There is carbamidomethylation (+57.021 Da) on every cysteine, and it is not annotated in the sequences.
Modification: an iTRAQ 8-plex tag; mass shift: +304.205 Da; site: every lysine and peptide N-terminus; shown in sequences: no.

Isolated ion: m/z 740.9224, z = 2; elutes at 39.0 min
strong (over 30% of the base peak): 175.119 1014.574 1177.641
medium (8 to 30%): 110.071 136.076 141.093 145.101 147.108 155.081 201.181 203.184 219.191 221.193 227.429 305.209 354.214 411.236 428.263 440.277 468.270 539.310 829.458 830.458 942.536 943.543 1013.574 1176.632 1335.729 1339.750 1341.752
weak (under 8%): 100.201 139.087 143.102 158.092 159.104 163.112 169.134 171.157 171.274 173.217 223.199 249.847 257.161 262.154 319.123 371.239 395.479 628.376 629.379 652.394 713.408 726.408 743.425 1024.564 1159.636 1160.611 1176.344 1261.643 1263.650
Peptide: YALSNSIGPVR
Posterior probability: 99%
Mods: only the fixed ones
Molecular formula: C59[13C]7H109N18[15N]O19
Precursor mass error: -3.4 ppm
Matched intensity: 28%
Backbone bonds with an ion: 7 of 10
Peak labels:
mz,ion
175.119,y1
371.239,y3
428.263,y4
628.376,y6
829.458,y8
942.536,y9
1013.574,y10
468.270,b1
539.310,b2
652.394,b3
158.092,y1-NH3
257.161,y2-NH3
354.214,y3-NH3
411.236,y4-NH3
440.277,a1
136.076,Imm-Y

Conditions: The sample derives from Capra hircus. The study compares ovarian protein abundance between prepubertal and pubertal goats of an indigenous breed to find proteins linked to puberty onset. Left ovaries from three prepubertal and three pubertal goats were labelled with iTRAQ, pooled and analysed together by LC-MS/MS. Experimental condition: strain: Anhui white goat; material: ovary; itraq mix: prepubertal and pubertal ovaries. Digest: trypsin. Instrument | Q Exactive HF.